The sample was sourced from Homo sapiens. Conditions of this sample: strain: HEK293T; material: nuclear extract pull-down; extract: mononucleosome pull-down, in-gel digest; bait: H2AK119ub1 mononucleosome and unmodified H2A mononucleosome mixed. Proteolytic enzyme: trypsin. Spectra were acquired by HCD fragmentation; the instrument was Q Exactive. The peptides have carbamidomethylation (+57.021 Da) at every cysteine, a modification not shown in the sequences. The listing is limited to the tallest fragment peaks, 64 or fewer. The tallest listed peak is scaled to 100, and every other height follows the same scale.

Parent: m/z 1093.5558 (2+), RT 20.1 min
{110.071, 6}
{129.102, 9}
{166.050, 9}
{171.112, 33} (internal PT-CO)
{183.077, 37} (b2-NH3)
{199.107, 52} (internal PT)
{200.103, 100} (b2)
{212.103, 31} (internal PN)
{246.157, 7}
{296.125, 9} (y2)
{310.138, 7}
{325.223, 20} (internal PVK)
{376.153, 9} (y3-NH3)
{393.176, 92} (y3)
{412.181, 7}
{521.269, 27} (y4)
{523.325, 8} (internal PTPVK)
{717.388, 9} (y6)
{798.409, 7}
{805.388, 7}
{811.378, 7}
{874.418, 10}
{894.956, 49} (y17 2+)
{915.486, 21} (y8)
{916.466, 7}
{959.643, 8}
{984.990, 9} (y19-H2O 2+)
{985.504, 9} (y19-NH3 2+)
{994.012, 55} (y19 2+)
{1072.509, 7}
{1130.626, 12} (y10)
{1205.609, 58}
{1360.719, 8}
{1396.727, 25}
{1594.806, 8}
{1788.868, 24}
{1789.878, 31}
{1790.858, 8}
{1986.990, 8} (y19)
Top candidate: AQPTPSSSATQSKPTPVKPNY
Confidence: probable, 90%
PTMs: none
Molecular formula: C95H152N26O33
Calculated mass: 2185.1015 Da
Backbone bonds with an ion: 8 of 20
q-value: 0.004
Protein: WD repeat-containing protein 5 (WDR5, P61964)
Residues: 15-35
Species: Homo sapiens
Precursor neutral mass: 2185.097 Da
Order not fixed by the main ion series: A1-Q2, P3-T4, P5-Q11, S12-K13, P14-T15, P16-V17, N20-Y21